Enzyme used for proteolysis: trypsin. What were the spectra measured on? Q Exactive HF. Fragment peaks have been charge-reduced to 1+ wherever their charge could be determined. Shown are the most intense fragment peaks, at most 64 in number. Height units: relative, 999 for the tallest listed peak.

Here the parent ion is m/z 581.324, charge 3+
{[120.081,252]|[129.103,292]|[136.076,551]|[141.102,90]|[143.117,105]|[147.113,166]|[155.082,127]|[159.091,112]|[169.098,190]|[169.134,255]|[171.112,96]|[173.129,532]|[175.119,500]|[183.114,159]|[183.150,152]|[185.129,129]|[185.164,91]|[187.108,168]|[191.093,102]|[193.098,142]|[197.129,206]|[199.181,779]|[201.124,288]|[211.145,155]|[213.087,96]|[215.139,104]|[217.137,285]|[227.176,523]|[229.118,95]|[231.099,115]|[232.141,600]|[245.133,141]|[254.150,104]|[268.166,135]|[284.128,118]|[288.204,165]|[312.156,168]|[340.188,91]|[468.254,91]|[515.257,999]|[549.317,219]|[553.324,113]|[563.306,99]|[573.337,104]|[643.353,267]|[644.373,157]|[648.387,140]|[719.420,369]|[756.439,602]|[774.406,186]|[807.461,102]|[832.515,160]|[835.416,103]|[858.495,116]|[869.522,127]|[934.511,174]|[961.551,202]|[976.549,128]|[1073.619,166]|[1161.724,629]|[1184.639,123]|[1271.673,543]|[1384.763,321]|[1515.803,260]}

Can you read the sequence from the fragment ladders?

A neutral mass of 1740.950 Da follows from the precursor at m/z 581.324 with charge 3+.

Beginning at water plus a proton (19.018), read the y ions from the C-terminus:
y1 175.119: +156.101 = R
y2 232.141: +57.022 = G
y ion 515.257: +283.116 = a mass that would fit P + W
y ion 643.353: +128.096 = K
y ion 756.439: +113.086 = L/I
y ion 869.522: +113.083 = L/I
y ion 1184.639: +315.117 = a mass that would fit E + W
y ion 1271.673: +87.034 = S
y ion 1384.763: +113.090 = L/I
y ion 1515.803: +131.040 = M
From the last y ion to the intact peptide (MH+): 226.15 = possibly L/I + L/I

So far the sequence reads (226.15 Da)MLS(315.117 Da)LLK(283.116 Da)GR, with masses in place of the unread parts. L = Leu or Ile.

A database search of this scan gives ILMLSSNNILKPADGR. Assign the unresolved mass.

IL weighs 226.168, for the gap of 226.15.
SNN weighs 315.118, for the gap of 315.117.
PAD weighs 283.117, for the gap of 283.116.
Calculated mass 1740.956 Da; observed 1740.950 Da.

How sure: 0.99
Matched peaks: 175.119 -> y1; 232.141 -> y2; 515.257 -> y5; 643.353 -> y6; 756.439 -> y7; 869.522 -> y8; 1184.639 -> y11; 1271.673 -> y12; 1384.763 -> y13; 1515.803 -> y14; 227.176 -> b2; 199.181 -> a2